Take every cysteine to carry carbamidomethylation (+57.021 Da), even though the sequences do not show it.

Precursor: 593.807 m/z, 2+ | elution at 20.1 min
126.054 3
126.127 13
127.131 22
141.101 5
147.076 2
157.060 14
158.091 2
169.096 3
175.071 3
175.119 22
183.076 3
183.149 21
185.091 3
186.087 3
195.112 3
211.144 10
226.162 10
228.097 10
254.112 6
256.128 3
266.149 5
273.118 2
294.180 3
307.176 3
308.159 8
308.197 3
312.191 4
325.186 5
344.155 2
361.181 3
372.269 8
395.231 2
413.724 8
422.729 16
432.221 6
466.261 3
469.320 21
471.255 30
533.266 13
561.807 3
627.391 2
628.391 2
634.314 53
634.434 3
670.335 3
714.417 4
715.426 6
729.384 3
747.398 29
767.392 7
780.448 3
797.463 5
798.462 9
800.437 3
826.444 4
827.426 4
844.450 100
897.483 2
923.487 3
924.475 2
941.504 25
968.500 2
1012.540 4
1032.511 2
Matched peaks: 141.101 = internal AP-28 | 147.076 = a2 | 157.060 = b2-18 | 158.091 = y1-17 | 169.096 = internal AP | 175.071 = b2 | 175.119 = y1 | 183.149 = internal PL-28 | 195.112 = internal PP | 211.144 = internal PL | 228.097 = b3-18 | 256.128 = internal SAP | 266.149 = internal APP | 273.118 = y2-17 | 294.180 = internal PLT-18 | 308.197 = internal PPL | 312.191 = internal PLT | 344.155 = y3-17 | 361.181 = y3 | 413.724 = y8-18^2 | 422.729 = y8^2 | 432.221 = y4 | 471.255 = y9^2 | 533.266 = y5 | 634.314 = y6 | 729.384 = y7-18 | 747.398 = y7 | 827.426 = y8-17 | 844.450 = y8 | 923.487 = y9-18 | 924.475 = y9-17 | 941.504 = y9 | 1012.540 = y10
Rank 1: SSAPPLTTAADR
Confidence: 99%
Competing matches: n/a
Molecular formula: C49H83N15O19
Calculated mass: 1185.5990 Da
Explained intensity: 71%
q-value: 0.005
Protein: SRPBCC domain-containing protein (KCV87_25035, A0AA45L3E4)
Location: 18-29
Precursor neutral mass: 1185.599 Da

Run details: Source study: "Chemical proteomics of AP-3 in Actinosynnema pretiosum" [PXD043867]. Species of origin: Actinosynnema pretiosum. The sample: strain: ATCC 31280; material: mycelium cell lysate; genotype: wild type; extract: photoaffinity probe pull-down, streptavidin enrichment; tmt mix: dead-YNE control probe (126) and QG-YNE AP-3 probe (127). Digestion of the proteins employed trypsin. How were the spectra acquired? On Orbitrap Fusion Lumos, using HCD.